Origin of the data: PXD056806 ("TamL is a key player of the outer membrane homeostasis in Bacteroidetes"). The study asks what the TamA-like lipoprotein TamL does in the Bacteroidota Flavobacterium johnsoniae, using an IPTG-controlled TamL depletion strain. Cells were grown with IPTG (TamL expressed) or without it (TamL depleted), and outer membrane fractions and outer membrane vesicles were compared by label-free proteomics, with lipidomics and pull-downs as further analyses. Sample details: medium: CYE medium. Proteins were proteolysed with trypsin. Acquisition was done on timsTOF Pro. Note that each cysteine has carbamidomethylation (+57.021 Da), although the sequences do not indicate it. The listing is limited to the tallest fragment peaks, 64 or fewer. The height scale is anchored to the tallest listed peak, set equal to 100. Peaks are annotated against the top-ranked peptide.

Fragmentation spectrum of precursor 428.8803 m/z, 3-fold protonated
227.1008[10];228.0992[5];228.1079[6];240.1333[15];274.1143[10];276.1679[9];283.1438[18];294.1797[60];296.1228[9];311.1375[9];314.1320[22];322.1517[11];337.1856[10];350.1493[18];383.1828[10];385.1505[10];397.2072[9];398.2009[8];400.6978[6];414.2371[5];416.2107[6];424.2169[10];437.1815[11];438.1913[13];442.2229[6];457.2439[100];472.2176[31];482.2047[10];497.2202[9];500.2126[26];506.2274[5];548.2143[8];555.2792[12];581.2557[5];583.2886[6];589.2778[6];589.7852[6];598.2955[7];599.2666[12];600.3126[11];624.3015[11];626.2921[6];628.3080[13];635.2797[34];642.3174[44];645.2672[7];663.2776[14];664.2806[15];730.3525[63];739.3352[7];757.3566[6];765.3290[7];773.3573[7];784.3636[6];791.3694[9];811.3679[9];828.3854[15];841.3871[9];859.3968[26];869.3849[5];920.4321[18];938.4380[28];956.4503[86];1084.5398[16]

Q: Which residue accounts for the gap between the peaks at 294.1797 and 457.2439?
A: The difference is 163.0642, which corresponds to tyrosine (Y), residue mass 163.0633.

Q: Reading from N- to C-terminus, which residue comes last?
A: Lysine, K.

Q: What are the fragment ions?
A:
294.1797	y2
457.2439	y3
730.3525	y5
859.3968	y6
956.4503	y7
1084.5398	y8
555.2792	b5
642.3174	b6
828.3854	b7
276.1679	y2-H2O
626.2921	y4-NH3
841.3871	y6-H2O
938.4380	y7-H2O
598.2955	y9-H2O 2+
624.3015	b6-H2O
811.3679	b7-NH3
227.1008	int PE
283.1438	int YF-CO
296.1228	int PES-H2O
311.1375	int YF
314.1320	int PES
322.1517	int WY-CO
350.1493	int WY
437.1815	int SWY
497.2202	int WYF
500.2126	int PESW
663.2776	int PESWY

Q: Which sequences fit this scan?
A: AEKPESWYFK
Match confidence: 99%

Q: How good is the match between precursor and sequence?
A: The error is +0.3 ppm, given a calculated m/z of 428.8802.

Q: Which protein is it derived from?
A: Outer membrane protein beta-barrel domain-containing protein (SAMN05444388_101634, A0A1M5GZS7), residues 24 to 33.